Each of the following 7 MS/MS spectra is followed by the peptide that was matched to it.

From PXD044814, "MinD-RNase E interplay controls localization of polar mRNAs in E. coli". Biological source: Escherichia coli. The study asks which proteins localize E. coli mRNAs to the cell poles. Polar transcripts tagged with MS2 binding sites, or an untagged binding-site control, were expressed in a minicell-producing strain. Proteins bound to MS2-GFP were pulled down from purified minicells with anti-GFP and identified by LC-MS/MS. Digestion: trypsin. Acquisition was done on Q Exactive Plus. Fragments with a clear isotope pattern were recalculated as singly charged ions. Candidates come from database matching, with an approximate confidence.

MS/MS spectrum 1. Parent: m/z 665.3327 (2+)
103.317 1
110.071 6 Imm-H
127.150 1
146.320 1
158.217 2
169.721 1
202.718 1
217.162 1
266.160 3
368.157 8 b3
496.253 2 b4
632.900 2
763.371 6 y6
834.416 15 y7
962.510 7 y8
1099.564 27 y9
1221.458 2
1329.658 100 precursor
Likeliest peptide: TEHKAVLDTC[+57.0215]R
Confidence: 0.90
Error: +0.1 ppm; Backbone bonds with an ion: 4 of 10; Protein's organism: Escherichia coli; Neutral mass: 1328.651 Da

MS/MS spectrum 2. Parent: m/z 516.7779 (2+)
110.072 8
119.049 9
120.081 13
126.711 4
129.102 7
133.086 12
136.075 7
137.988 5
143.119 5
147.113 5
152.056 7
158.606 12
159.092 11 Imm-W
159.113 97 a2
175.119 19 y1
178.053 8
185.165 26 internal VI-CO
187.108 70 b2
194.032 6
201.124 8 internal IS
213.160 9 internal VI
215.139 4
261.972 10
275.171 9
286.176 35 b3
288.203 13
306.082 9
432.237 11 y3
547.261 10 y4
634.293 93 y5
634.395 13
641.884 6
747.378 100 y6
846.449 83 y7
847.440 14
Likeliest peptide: SVVISDAWR
Confidence: 0.99
Error: +1.2 ppm; Backbone bonds with an ion: 6 of 8; Protein's organism: Escherichia coli; Neutral mass: 1031.541 Da

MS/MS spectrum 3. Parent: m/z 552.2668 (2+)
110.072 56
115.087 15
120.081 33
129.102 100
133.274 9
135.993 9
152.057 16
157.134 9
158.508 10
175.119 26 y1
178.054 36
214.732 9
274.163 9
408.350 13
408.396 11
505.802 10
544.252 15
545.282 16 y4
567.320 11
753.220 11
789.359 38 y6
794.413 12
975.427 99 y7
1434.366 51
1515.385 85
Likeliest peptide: KWEDSPWR
Confidence: 0.99
Error: -0.5 ppm; Backbone bonds with an ion: 4 of 7; Protein's organism: Escherichia coli; Neutral mass: 1102.519 Da

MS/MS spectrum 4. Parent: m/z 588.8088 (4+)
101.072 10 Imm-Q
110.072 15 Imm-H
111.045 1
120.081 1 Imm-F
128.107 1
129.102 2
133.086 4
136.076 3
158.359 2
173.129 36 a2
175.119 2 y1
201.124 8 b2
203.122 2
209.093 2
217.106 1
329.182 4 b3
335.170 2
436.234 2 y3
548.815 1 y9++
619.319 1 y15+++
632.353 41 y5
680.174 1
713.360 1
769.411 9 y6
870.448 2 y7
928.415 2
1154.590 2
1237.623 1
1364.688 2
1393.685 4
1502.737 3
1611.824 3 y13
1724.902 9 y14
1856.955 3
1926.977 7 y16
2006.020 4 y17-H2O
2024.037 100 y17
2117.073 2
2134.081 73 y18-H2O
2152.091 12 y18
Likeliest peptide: SIQPAMLRDDEILTHPVFNR
Confidence: 0.99
Error: +0.2 ppm; Backbone bonds with an ion: 12 of 19; Protein's organism: Escherichia coli; Neutral mass: 2351.206 Da

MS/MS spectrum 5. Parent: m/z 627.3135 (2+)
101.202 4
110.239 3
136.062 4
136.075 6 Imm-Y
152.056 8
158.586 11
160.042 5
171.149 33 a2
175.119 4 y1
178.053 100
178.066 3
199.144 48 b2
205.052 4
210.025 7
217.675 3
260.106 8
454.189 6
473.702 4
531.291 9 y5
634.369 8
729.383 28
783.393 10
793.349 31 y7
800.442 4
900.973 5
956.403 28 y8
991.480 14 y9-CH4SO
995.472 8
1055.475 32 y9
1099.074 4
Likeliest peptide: VVVYDM[+15.9949]PGTTR
Confidence: 0.99
Error: +0.2 ppm; Backbone bonds with an ion: 5 of 10; Protein's organism: Escherichia coli; Neutral mass: 1252.612 Da

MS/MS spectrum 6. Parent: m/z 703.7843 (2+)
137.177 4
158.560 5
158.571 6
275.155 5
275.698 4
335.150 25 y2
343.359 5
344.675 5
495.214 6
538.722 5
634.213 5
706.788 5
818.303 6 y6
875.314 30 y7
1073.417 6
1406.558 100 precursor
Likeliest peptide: AMSEIGHC[+57.0215]ADC[+57.0215]R
Confidence: 0.90
Error: +0.3 ppm; Backbone bonds with an ion: 3 of 11; Protein's organism: Escherichia coli; Neutral mass: 1405.554 Da

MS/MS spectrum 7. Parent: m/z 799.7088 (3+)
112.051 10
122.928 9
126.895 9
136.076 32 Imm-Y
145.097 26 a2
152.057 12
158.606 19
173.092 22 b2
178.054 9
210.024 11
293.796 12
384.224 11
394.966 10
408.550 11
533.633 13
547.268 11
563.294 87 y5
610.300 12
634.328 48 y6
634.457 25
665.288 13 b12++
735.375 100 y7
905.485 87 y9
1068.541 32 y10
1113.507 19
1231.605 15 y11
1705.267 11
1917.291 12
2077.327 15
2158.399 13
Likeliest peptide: TASSGDYNKNQYYGITAGPAYR
Confidence: 0.90
Error: +0.5 ppm; Backbone bonds with an ion: 7 of 21; Protein's organism: Escherichia coli; Neutral mass: 2396.105 Da